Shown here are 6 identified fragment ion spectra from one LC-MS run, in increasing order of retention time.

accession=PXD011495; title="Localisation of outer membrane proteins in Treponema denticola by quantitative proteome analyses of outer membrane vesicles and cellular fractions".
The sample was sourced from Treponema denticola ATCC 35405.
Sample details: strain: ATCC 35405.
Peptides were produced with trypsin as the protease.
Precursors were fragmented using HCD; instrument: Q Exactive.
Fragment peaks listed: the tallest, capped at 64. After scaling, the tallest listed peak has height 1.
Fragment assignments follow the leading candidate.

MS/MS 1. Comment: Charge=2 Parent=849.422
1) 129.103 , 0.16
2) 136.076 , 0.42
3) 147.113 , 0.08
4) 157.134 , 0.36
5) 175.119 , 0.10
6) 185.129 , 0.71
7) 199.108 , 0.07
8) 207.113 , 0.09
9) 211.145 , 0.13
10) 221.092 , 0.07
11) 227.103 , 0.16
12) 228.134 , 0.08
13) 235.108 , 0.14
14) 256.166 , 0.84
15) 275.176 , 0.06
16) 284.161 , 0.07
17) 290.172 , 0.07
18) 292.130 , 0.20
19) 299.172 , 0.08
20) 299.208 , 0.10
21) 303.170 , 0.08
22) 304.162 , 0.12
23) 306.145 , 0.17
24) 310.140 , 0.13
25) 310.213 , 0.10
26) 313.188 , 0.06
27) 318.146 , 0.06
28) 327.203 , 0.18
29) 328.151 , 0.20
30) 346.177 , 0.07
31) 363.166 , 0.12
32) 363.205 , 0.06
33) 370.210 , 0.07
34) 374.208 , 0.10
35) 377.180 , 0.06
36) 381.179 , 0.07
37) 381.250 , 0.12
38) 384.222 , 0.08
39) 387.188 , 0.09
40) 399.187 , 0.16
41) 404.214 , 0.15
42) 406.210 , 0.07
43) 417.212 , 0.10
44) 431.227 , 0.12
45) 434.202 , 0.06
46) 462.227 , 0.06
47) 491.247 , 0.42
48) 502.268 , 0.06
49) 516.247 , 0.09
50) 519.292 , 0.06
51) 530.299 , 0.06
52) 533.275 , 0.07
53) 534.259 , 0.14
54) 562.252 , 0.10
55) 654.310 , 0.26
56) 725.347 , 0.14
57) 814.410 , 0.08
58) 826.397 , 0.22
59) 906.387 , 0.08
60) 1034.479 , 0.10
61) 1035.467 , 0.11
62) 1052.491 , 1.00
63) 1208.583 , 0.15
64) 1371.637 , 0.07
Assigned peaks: y(1) at 147.113; y(2) at 290.172; y(3) at 404.214; y(4) at 491.247; y(5) at 654.310; y(6) at 725.347; y(7) at 826.397; y(9) at 1052.491; y(11) at 1208.583; y(12) at 1371.637; b(2) at 185.129; b(3) at 256.166; b(4) at 327.203; y(1)-H2O at 129.103; y(3)-NH3 at 387.188; y(9)-H2O at 1034.479; y(9)-NH3 at 1035.467; a(2) at 157.134; a(4) at 299.208; int PE-CO at 199.108; int AY-CO at 207.113; int YG at 221.092; int PE at 227.103; int AY at 235.108; int AYG at 292.130; int AAY at 306.145; int PET-H2O at 310.140; int PET at 328.151; int AAYG at 363.166; int PETA at 399.187; int YGVP at 417.212; int PETAY at 562.252; Y immonium at 136.076
Rank 1: ALAAYGVPETAYSNE[Methyl]K
Confidence in the match: 90%
Elemental formula: C76H116N18O26; Cleavages seen: 12 of 15; Observed mass: 1696.829 Da

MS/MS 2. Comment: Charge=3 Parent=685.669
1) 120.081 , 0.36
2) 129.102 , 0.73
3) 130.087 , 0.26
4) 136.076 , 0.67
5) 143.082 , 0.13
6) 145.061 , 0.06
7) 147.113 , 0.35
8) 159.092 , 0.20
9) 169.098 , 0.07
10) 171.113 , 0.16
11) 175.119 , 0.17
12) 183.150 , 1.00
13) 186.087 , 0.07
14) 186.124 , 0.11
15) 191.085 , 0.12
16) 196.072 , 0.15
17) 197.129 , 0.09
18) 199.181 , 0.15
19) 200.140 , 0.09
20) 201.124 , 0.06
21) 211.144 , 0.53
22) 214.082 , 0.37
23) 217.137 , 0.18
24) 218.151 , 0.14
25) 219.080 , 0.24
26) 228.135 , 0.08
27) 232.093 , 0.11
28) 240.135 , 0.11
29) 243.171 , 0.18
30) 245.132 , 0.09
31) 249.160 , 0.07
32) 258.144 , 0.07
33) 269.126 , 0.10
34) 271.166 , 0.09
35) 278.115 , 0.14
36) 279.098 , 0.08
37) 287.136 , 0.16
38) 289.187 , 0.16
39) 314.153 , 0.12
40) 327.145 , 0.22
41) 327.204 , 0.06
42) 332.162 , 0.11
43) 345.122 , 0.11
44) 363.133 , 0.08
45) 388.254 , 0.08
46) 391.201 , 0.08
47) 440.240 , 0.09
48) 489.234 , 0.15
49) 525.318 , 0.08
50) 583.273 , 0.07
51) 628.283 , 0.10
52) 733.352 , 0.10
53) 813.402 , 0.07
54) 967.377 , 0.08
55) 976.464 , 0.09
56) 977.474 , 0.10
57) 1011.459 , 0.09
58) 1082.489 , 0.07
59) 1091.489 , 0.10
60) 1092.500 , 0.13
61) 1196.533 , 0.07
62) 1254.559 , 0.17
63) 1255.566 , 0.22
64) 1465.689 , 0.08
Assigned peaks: y(1) at 147.113; y(2) at 218.151; y(3) at 289.187; y(4) at 388.254; y(5) at 525.318; y(7) at 813.402; y(8) at 976.464; y(9) at 1091.489; y(10) at 1254.559; b(2) at 145.061; b(3) at 232.093; b(4) at 363.133; y(1)-H2O at 129.102; y(1)-NH3 at 130.087; y(2)-H2O at 200.140; y(2)-NH3 at 201.124; b(3)-H2O at 214.082; b(4)-H2O at 345.122; int SMI-H2O at 314.153; int SMI at 332.162; int PIYD at 489.234; Y immonium at 136.076; y(8) isotope at 977.474; y(9) isotope at 1092.500; y(10) isotope at 1255.566
Rank 1: GSSMIIPIYDYQC[Carbamidomethyl]HVAAK via the M+2 peak
Confidence in the match: 99%
Elemental formula: C91H141N23O27S2; Cleavages seen: 12 of 17; Observed mass: 2053.985 Da (M+2 peak)

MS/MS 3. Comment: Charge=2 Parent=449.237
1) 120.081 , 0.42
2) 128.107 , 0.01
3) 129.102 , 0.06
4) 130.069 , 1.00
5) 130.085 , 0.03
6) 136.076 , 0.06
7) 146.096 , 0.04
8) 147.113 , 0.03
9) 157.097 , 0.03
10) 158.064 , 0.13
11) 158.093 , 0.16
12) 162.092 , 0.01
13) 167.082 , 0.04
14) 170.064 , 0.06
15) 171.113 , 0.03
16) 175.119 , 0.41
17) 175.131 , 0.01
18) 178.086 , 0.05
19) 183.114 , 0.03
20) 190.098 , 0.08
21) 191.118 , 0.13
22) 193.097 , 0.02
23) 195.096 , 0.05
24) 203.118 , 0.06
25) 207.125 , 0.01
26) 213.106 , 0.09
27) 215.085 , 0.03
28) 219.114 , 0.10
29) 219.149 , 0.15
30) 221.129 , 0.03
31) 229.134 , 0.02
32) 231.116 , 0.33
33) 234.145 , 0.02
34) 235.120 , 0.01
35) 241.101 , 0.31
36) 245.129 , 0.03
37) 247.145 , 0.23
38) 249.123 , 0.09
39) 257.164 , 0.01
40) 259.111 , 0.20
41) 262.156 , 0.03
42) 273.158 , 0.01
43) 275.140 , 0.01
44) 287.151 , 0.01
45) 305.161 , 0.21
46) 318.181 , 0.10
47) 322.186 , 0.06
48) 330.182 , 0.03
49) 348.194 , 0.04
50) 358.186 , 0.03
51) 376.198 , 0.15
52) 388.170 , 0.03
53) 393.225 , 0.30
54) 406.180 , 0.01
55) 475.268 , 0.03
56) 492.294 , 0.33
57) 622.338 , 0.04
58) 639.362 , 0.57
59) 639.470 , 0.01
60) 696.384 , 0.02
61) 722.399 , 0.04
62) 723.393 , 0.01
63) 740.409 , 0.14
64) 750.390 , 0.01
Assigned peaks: y(1) at 175.119; y(2) at 322.186; y(3) at 393.225; y(4) at 492.294; y(5) at 639.362; y(6) at 740.409; b(1) at 158.064; b(2) at 259.111; b(3) at 406.180; y(1)-NH3 at 158.093; y(2)-NH3 at 305.161; y(3)-NH3 at 376.198; y(4)-NH3 at 475.268; y(5)-NH3 at 622.338; y(6)-H2O at 722.399; b(2)-H2O at 241.101; b(3)-H2O at 388.170; a(1) at 130.069; a(2) at 231.116; int VA at 171.113; int AF-CO at 191.118; int AF at 219.114; int FV-CO at 219.149; int TF-CO at 221.129; int FV at 247.145; int TF at 249.123; int FVA at 318.181; int TFV-H2O at 330.182; int TFV at 348.194; F immonium at 120.081
Rank 1: [Delta:H(2)C(2)]-MTFVAFR
Confidence in the match: 90%
Cleavages seen: 6 of 6; Observed mass: 896.459 Da

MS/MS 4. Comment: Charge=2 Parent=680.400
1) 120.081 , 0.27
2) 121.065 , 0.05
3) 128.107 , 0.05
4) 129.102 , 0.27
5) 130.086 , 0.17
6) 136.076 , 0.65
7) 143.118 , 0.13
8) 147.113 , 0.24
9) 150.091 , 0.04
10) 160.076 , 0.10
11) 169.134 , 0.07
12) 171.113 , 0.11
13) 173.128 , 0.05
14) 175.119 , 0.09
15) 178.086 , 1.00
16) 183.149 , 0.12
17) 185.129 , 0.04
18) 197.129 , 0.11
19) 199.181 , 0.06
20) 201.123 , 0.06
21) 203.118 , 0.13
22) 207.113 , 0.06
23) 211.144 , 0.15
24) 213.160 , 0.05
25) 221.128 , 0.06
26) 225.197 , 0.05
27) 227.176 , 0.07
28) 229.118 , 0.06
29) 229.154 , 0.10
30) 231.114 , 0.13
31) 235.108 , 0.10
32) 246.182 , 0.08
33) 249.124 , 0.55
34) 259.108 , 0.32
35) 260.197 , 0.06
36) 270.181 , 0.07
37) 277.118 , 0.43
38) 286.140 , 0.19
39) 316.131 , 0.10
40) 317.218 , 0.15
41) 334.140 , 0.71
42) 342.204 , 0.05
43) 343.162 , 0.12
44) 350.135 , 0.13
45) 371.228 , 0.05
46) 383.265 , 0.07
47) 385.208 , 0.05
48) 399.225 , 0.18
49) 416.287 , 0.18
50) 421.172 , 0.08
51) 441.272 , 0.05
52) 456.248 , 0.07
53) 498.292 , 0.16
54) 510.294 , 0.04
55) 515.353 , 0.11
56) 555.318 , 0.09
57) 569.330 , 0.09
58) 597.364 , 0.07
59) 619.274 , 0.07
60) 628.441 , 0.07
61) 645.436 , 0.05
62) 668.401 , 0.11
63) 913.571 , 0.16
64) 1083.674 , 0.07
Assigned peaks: y(1) at 147.113; y(2) at 246.182; y(3) at 317.218; y(4) at 416.287; y(5) at 515.353; y(6) at 628.441; y(9) at 913.571; y(11) at 1083.674; b(2) at 277.118; b(3) at 334.140; b(6) at 619.274; y(1)-H2O at 129.102; y(1)-NH3 at 130.086; y(2)-NH3 at 229.154; b(2)-H2O at 259.108; b(3)-H2O at 316.131; a(1) at 178.086; a(2) at 249.124; int GI-CO at 143.118; int GI at 171.113; int II-CO at 199.181; int DI-CO at 201.123; int IV at 213.160; int II at 227.176; int DI at 229.118; int VVA at 270.181; int IGD at 286.140; int DII at 342.204; int GIGD at 343.162; int IVVA at 383.265; int IGDI at 399.225; int DIIV at 441.272; Y immonium at 136.076
Rank 1: [Acetyl]-YAGIGDIIVVAVK
Confidence in the match: 85%
Elemental formula: C64H106N14O18; Cleavages seen: 10 of 12; Observed mass: 1358.785 Da

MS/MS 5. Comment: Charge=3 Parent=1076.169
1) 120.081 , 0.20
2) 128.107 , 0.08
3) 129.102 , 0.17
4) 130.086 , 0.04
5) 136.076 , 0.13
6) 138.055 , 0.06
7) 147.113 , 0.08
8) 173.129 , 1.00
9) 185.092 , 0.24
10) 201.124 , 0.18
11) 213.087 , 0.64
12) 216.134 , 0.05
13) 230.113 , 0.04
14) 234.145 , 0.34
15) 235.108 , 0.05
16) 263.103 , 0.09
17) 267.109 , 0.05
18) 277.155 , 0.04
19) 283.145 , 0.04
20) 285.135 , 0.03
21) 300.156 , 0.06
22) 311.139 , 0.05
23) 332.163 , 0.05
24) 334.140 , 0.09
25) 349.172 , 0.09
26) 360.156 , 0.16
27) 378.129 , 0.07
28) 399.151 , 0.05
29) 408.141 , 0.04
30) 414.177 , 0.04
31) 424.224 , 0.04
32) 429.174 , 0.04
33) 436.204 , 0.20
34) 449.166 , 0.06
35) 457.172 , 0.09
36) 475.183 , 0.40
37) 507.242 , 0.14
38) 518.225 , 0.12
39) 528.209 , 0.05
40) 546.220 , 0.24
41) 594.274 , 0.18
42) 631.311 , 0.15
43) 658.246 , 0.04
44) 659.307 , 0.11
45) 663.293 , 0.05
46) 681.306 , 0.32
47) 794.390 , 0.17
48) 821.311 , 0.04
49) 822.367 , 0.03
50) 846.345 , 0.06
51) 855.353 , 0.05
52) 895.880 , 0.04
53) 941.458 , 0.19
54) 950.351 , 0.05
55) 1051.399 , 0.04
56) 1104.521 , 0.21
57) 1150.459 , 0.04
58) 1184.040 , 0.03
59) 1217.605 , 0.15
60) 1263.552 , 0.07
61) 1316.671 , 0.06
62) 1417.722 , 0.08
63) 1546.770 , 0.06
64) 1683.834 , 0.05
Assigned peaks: y(1) at 147.113; y(2) at 234.145; y(3) at 349.172; y(4) at 436.204; y(5) at 507.242; y(6) at 594.274; y(7) at 681.306; y(8) at 794.390; y(9) at 941.458; y(10) at 1104.521; y(11) at 1217.605; y(12) at 1316.671; y(13) at 1417.722; y(14) at 1546.770; y(15) at 1683.834; y(20)++ at 1184.040; b(2) at 201.124; y(1)-H2O at 129.102; y(1)-NH3 at 130.086; y(2)-H2O at 216.134; y(7)-H2O at 663.293; b(15)-H2O++ at 895.880; a(2) at 173.129; int PD-CO at 185.092; int PD at 213.087; int DF-CO at 235.108; int DF at 263.103; int HE at 267.109; int LY at 277.155; int YF-CO at 283.145; int FH at 285.135; int DAL at 300.156; int YF at 311.139; int FDA at 334.140; int PDF at 360.156; int DFD at 378.129; int YED at 408.141; int EFH at 414.177; int IYF at 424.224; int DFDA at 449.166; int PDFD at 475.183; int PDFDA at 546.220; int PDFDAL at 659.307; F immonium at 120.081; Y immonium at 136.076
Rank 1: TVPDFDALYEDEFHETVIYFLSSASDSK via the M+1 peak
Confidence in the match: 99%
Elemental formula: C147H209N31O51; Cleavages seen: 17 of 27; Observed mass: 3225.485 Da (M+1 peak)

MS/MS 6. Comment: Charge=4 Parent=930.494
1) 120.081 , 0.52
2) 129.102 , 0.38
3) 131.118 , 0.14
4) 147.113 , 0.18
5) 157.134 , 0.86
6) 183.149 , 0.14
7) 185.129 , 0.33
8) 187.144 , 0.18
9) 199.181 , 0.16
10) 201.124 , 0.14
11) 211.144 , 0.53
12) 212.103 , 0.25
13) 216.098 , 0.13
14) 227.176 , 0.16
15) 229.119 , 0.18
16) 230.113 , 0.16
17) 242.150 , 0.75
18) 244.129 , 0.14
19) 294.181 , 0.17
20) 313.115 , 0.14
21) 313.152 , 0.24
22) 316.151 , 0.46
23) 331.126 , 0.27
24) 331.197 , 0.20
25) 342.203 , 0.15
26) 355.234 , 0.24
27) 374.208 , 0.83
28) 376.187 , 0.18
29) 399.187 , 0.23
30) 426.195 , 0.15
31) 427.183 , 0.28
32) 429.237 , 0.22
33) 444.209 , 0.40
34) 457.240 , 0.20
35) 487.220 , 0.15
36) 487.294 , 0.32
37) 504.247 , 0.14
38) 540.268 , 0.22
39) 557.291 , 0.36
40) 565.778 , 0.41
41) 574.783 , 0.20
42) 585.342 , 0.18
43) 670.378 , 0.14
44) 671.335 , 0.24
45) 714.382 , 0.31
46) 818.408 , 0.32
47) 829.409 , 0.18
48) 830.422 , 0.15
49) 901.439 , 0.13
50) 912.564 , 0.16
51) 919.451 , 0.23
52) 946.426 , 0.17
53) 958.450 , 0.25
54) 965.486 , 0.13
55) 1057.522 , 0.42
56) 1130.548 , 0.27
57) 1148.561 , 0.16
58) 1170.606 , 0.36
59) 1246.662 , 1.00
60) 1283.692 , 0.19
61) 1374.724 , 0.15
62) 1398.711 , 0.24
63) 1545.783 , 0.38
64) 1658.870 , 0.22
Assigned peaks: y(1) at 147.113; y(2) at 294.181; y(3) at 457.240; y(4) at 585.342; y(5) at 714.382; y(6) at 829.409; y(7) at 958.450; y(8) at 1057.522; y(9) at 1170.606; y(10) at 1283.692; y(11) at 1398.711; y(12) at 1545.783; y(13) at 1658.870; b(2) at 185.129; b(6) at 671.335; b(7) at 818.408; b(8) at 919.451; b(10) at 1148.561; b(10)++ at 574.783; b(12) at 1374.724; y(1)-H2O at 129.102; b(8)-H2O at 901.439; b(10)-H2O at 1130.548; b(10)-H2O++ at 565.778; a(2) at 157.134; int II-CO at 199.181; int ID-CO at 201.124; int TQ-H2O at 212.103; int QS at 216.098; int II at 227.176; int ID at 229.119; int TQ at 230.113; int IQ at 242.150; int DK at 244.129; int QSD-H2O at 313.115; int SDI at 316.151; int QSD at 331.126; int DII at 342.203; int IIQ at 355.234; int LFD at 376.187; int SDII at 429.237; int IQSD at 444.209; int QLFD at 504.247; F immonium at 120.081
Rank 1: AIDKNEFTQTIIQSDIIQLFDIIVEDEKYFK via the M+2 peak
Confidence in the match: 98%
Elemental formula: C171H266N38O54; Cleavages seen: 19 of 30; Observed mass: 3717.947 Da (M+2 peak)